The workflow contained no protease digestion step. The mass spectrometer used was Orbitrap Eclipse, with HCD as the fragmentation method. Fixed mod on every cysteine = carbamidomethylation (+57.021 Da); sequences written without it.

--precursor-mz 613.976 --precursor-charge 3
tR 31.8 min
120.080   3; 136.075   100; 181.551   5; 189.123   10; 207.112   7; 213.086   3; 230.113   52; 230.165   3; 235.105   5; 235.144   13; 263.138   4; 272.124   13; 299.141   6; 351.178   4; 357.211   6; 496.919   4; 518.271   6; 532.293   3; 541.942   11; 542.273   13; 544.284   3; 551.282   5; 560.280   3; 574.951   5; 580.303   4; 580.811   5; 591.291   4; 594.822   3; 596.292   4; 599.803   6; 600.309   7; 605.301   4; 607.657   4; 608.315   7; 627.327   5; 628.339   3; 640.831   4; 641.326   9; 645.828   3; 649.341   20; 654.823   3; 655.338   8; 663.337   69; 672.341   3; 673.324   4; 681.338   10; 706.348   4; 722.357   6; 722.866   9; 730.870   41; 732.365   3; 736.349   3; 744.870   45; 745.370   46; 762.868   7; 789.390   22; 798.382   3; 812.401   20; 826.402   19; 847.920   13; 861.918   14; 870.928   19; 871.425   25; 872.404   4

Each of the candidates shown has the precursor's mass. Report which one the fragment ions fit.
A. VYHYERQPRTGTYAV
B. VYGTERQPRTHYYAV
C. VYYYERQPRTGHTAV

VYGTERQPRTHYYAV (B).

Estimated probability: 99%
Annotation: 189.123 (y(2)) | 645.828 (y(10)^2) | 789.390 (y(13)^2) | 870.928 (y(14)^2) | 263.138 (b(2)) | 706.348 (b(6)) | 544.284 (b(9)^2) | 663.337 (b(11)^2) | 744.870 (b(12)^2) | 826.402 (b(13)^2) | 861.918 (b(14)^2) | 654.823 (b(11)-17^2) | 736.349 (b(12)-17^2) | 235.144 (a(2)) | 207.112 (internal-YA-28) | 235.105 (internal-YA) | 136.075 (imm. Y) | 745.370 (b(12)^2 13C) | 871.425 (y(14)^2 13C)